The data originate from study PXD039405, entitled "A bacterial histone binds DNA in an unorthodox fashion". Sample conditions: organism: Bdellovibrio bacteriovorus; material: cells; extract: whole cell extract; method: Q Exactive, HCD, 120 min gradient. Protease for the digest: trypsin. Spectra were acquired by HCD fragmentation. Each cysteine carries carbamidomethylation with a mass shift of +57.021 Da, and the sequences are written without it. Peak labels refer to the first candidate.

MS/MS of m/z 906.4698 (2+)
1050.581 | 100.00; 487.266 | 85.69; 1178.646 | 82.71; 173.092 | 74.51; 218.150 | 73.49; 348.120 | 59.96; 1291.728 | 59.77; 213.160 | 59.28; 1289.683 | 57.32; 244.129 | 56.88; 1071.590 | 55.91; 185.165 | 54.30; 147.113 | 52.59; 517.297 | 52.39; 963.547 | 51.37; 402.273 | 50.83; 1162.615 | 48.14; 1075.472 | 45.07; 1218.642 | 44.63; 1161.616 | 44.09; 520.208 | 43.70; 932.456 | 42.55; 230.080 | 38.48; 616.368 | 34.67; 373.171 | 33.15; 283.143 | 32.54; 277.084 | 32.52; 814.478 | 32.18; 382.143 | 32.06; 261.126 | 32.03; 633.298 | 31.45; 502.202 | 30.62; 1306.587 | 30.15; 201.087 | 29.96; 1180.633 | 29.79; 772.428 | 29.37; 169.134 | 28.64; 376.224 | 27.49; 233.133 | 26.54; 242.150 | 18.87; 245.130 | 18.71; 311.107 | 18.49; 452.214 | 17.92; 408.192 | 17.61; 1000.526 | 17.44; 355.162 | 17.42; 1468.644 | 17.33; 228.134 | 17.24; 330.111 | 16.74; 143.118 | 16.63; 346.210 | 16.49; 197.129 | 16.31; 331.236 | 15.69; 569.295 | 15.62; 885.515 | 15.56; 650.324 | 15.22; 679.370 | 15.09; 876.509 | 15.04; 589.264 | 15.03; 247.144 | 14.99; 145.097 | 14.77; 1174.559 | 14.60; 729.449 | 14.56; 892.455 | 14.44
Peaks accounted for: 147.113 is y1, 218.150 is y2, 346.210 is y3, 772.428 is y7, 885.515 is y8, 1071.590 is y10, 1218.642 is y11, 1289.683 is y12, 213.160 is b2, 376.224 is b3, 185.165 is a2, 382.143 is int(YM(+15.99)A)
Best match: IVYM(+15.99)AFADLNQALQAK (99%)
PTMs: oxidation on M4
Elemental formula: C82H130N20O24S
Theoretical neutral mass: 1810.9288 Da
Precursor error: -2.0 ppm
Explained intensity: 23%
Bonds covered: 10 of 15
Protein match: Myristoyl transferase (B9G79_05555, A0A1Z3N6P3)
Location: 178-193
Apparently also in the isolation window: TAAEM(+15.99)IQSSFLVDAIAK (2+, m/z 905.97): 173.092 is b2, 244.129 is b3, 331.236 is y3, 373.171 is b4, 402.273 is y4, 517.297 is y5, 520.208 is b5, 616.368 is y6, 729.449 is y7, 963.547 is y9, 1050.581 is y10, 1178.646 is y11, 1291.728 is y12